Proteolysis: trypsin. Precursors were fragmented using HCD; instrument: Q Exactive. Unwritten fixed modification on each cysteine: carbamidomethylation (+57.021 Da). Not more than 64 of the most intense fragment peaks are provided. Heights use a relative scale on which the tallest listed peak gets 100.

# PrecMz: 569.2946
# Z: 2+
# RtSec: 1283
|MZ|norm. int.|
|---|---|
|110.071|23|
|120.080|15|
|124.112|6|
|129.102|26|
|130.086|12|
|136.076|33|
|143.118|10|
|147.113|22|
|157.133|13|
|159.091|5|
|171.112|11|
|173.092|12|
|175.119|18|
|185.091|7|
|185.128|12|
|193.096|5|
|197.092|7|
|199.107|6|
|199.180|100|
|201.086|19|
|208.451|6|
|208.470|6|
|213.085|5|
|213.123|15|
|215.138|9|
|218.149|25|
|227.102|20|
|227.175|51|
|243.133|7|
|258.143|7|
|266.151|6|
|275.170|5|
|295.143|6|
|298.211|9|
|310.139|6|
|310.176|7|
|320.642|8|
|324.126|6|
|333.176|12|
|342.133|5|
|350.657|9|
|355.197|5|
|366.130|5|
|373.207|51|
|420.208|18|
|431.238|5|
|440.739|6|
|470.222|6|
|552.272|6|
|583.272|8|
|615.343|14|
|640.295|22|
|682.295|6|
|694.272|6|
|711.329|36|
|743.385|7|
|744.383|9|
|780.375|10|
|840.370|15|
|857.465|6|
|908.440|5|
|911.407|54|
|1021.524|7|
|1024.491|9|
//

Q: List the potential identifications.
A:
1) LLAEAGYSDAK (confident)

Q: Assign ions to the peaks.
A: a2 199.180; y9 911.407; b2 227.175; y7 711.329; imm. Y 136.076; y1-H2O 129.102; y2 218.149; y1 147.113; y6 640.295; internal AE 201.086; y4 420.208; y8 840.370; internal LA-CO 157.133; y3 333.176; y1-NH3 130.086; internal LA 185.128; internal AE-CO 173.092; b3 298.211; y10 1024.491; y5 583.272; internal YSD 366.130

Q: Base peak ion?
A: Peak at m/z 199.180, assigned a2: the first 2 residues (LL), charge 1+, minus CO.

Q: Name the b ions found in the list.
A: b2 and b3.

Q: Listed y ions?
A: y1, y2, y3, y4, y5, y6, y7, y8, y9 and y10.